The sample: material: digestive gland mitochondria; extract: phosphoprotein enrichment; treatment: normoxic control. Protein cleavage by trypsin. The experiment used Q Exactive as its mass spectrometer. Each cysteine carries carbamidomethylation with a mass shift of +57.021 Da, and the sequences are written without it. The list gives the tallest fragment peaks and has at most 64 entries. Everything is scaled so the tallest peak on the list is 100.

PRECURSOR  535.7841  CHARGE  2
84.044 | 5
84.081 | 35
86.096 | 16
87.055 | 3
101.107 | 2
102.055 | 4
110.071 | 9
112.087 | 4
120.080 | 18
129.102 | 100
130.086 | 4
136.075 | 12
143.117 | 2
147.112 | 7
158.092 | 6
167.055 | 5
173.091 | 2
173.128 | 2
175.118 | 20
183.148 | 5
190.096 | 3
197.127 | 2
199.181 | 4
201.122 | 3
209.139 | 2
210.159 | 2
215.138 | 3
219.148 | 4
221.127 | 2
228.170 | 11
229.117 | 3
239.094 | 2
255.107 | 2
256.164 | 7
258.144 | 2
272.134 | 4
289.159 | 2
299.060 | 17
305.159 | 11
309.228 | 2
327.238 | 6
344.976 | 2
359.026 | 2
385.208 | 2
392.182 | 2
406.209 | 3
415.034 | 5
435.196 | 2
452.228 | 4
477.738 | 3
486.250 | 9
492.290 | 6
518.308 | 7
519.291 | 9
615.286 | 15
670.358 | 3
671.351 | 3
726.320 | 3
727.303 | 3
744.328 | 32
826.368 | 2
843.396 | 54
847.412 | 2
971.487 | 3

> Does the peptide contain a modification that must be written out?
None to report.

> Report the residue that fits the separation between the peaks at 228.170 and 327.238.
Observed difference: 99.068. Matching residue: valine (V). Residue mass: 99.068.

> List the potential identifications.
VKVEYYNR (99%)

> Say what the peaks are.
y6: 843.396
immonium K-NH3: 84.081
y5: 744.328
y1: 175.118
y4: 615.286
immonium Y: 136.075
b2: 228.170
y7++: 486.250
b3: 327.238
y1-NH3: 158.092
immonium E-H2O: 84.044
y3: 452.228
immonium E: 102.055
immonium R-NH3: 112.087
y2-NH3: 272.134
immonium N: 87.055
y7: 971.487
y7-NH3++: 477.738
y5-H2O: 726.320
y5-NH3: 727.303
y6-NH3: 826.368
y2: 289.159
y3-NH3: 435.196
immonium K: 101.107
internal VEY: 392.182
b3-H2O: 309.228
b2-H2O: 210.159